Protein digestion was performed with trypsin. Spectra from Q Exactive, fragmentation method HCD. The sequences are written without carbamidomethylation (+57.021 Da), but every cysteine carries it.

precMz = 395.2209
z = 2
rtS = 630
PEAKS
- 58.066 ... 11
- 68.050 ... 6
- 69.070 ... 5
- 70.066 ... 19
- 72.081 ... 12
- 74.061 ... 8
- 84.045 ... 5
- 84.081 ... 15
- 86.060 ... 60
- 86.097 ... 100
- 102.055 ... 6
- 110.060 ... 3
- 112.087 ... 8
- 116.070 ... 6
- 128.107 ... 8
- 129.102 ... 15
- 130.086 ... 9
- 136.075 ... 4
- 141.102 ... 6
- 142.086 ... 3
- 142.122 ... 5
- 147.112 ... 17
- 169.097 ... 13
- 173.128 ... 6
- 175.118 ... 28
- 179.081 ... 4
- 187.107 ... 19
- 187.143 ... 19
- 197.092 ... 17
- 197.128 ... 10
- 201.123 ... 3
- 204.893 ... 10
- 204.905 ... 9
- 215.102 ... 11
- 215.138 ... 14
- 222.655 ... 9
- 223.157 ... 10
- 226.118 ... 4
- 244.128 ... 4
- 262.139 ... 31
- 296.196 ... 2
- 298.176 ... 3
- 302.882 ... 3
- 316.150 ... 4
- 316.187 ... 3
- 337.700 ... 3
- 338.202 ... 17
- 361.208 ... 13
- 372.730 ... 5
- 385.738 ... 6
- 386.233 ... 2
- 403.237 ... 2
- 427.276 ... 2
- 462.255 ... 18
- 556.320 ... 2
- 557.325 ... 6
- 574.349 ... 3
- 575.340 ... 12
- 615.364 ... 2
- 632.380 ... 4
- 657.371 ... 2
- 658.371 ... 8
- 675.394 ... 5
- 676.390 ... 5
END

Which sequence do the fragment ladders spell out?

Precursor m/z = 395.2209, charge = 2+, neutral mass = 788.427 Da.

y ions read from the C-terminal end; the starting point is water plus a proton (19.018):
y1 147.112: +128.094 = K
y2 262.139: +115.027 = D
y3 361.208: +99.069 = V
y4 462.255: +101.047 = T
y5 575.340: +113.085 = L/I
y6 676.390: +101.050 = T
Spacing between the final y ion and MH+: 113.04 = A with the terminal +42.01

The matching sequence is (+42.01)-ATLTVDK, which has a calculated mass of 788.428 Da. The ladders do not distinguish L from I.

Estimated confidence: 0.85
Peak assignments: [(72.081, "imm(V)"), (74.061, "imm(T)"), (84.081, "imm(K-NH3)"), (86.060, "a1"), (86.097, "imm(L/I)"), (129.102, "y1-H2O"), (130.086, "y1-NH3"), (147.112, "y1"), (173.128, "TV-CO internal"), (187.107, "a2"), (187.143, "TL-CO internal"), (197.092, "b2-H2O"), (197.128, "TL-H2O internal"), (201.123, "TV internal"), (215.102, "b2"), (215.138, "TL internal"), (244.128, "y2-H2O"), (262.139, "y2"), (298.176, "TLT-H2O internal"), (316.150, "TVD internal"), (316.187, "TLT internal"), (361.208, "y3"), (462.255, "y4"), (557.325, "y5-H2O"), (575.340, "y5"), (658.371, "y6-H2O"), (676.390, "y6")]